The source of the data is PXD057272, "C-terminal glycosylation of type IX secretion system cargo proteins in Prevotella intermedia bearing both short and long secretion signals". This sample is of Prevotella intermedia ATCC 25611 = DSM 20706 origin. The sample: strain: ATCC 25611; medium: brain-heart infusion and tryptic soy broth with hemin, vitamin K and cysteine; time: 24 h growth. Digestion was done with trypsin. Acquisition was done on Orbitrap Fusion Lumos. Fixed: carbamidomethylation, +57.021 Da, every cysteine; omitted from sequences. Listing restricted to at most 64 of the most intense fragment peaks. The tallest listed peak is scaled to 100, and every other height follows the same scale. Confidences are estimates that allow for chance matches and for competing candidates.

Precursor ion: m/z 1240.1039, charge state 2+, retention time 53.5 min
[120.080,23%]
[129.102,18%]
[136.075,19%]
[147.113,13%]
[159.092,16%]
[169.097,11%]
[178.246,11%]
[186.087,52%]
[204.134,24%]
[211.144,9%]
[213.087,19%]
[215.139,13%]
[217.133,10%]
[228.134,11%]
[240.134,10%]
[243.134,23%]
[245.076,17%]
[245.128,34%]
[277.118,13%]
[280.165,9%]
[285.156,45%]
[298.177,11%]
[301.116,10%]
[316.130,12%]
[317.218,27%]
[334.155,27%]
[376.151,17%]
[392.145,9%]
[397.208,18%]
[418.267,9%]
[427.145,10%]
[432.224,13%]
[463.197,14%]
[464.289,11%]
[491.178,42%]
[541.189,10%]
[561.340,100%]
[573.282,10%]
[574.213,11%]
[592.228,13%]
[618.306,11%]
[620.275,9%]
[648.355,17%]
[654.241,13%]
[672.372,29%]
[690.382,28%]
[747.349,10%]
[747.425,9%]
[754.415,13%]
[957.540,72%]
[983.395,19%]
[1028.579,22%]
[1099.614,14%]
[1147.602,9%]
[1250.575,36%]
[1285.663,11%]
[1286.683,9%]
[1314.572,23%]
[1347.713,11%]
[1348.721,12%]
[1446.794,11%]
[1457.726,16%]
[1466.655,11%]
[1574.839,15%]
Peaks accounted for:
120.080: F immonium
129.102: y1-H2O
147.113: y1
159.092: W immonium
169.097: int(AP)
186.087: b2
204.134: y2
217.133: int(PF-CO)
228.134: int(QV)
240.134: int(AAP)
245.128: int(PF)
277.118: int(EF)
285.156: b3
301.116: int(QGD)
316.130: int(WE)
317.218: y3
334.155: int(FW)
397.208: int(PAVE)
432.224: b4
463.197: int(FWE)
464.289: y4
561.340: y5
618.306: b5
672.372: y6-H2O
690.382: y6
747.349: b6
957.540: y9
1028.579: y10
1099.614: y11
1457.726: y15
Leading candidate: GQVFWEFQGDGEAAPAVEPFIGK
Probability: 0.99
Other candidates: nothing close
Calculated mass: 2478.1856 Da; Precursor error: +3.1 ppm; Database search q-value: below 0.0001